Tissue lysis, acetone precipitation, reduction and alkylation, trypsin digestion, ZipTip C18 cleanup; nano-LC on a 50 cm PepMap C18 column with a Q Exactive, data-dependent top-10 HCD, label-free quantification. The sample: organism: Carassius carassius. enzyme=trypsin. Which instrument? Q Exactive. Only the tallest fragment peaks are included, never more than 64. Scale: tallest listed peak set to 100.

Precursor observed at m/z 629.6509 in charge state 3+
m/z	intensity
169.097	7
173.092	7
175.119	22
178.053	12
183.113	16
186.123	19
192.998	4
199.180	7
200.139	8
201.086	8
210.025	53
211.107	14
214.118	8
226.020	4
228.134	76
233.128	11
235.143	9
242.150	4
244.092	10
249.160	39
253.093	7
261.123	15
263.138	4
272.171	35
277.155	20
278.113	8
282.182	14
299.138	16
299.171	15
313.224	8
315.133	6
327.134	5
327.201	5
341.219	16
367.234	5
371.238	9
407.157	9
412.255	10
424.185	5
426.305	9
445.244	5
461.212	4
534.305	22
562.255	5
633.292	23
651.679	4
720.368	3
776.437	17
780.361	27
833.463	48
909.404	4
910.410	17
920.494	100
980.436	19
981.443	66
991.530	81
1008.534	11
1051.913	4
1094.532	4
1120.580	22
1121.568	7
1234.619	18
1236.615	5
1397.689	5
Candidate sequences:
#1 INVYYNEASGNKYVPR [almost certain]
Mods: none
Calculated monoisotopic mass: 1885.9323 Da
Error: -0.7 ppm
Matched intensity: 54%
Bond coverage: 13 of 15
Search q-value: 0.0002
Precursor neutral mass: 1885.931 Da
Assigned peaks: int EA-CO at 173.092 | y1 at 175.119 | y3^2+ at 186.123 | a2 at 200.139 | int EA at 201.086 | b2-NH3 at 211.107 | int NV at 214.118 | b2 at 228.134 | int VY-CO at 235.143 | int NE at 244.092 | int VY at 263.138 | y2 at 272.171 | int YN at 278.113 | int YY-CO at 299.138 | int YY at 327.134 | b3 at 327.201 | y3 at 371.238 | int YNE at 407.157 | y4 at 534.305 | y6 at 776.437 | y7 at 833.463 | y8 at 920.494 | y9 at 991.530 | y10 at 1120.580 | y11 at 1234.619 | y12 at 1397.689
Another precursor seems to contribute: YLAEFATGNDR (2+), giving b2 at 277.155 | y4 at 461.212 | y5 at 562.255 | y6 at 633.292 | y7 at 780.361 | y8 at 909.404 | y9 at 980.436